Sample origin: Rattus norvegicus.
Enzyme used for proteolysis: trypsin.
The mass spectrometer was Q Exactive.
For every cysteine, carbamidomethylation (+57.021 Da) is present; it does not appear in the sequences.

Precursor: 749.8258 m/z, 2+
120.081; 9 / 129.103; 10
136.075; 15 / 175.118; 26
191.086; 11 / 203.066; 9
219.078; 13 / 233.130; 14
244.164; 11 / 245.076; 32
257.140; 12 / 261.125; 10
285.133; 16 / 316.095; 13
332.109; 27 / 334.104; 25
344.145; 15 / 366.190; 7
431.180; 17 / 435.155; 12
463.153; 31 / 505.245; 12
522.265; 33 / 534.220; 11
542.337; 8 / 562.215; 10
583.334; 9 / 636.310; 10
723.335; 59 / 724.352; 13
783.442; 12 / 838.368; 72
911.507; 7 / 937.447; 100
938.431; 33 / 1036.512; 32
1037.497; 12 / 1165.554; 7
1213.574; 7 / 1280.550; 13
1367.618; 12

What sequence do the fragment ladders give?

With m/z 749.8258 and charge 2+, the precursor has a neutral mass of 1497.637 Da.

y series read C-terminus first; origin at water plus a proton (19.018):
y1 175.118: +156.100 = R
y? 522.265: +347.147 = a gap (residues unknown)
y? 636.310: +114.045 = N
y? 723.335: +87.025 = S
y? 838.368: +115.033 = D
y? 937.447: +99.079 = V
y? 1036.512: +99.065 = V
y? 1165.554: +129.042 = E
y? 1367.618: +202.064 = possibly A + M, or D + S (order not shown)
From the final y ion to the full peptide (MH+): 131.03 = M

b-ion series, N-terminus onward, starting at 1.007 (a proton):
b2 219.078: +218.071 = possibly A + M(+15.99), or M + S (order not shown)
b3 334.104: +115.026 = D
b4 463.153: +129.049 = E
b5 562.215: +99.062 = V

From b 219.078, y 1367.618 and the neutral mass: 87.04 = S

Sequence with mass gaps: MSDEVVDSN[347.147]R.

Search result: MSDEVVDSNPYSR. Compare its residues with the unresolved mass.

The gap of 347.147 is PYS, calculated 347.148.
Peptide mass: 1497.641 Da (calculated).

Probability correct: 99%
Peak annotations: 136.075 = imm Y; 175.118 = y1+; 191.086 = a2+; 203.066 = internal-SD; 219.078 = b2+; 233.130 = internal-PY-CO; 245.076 = internal-DE; 261.125 = internal-PY; 316.095 = b3-H2O+; 332.109 = internal-SDE; 334.104 = b3+; 344.145 = internal-DEV; 431.180 = internal-SDEV; 435.155 = a4+; 463.153 = b4+; 505.245 = y4-NH3+; 522.265 = y4+; 534.220 = a5+; 562.215 = b5+; 636.310 = y5+; 723.335 = y6+; 838.368 = y7+; 937.447 = y8+; 1036.512 = y9+; 1165.554 = y10+; 1280.550 = y11+; 1367.618 = y12+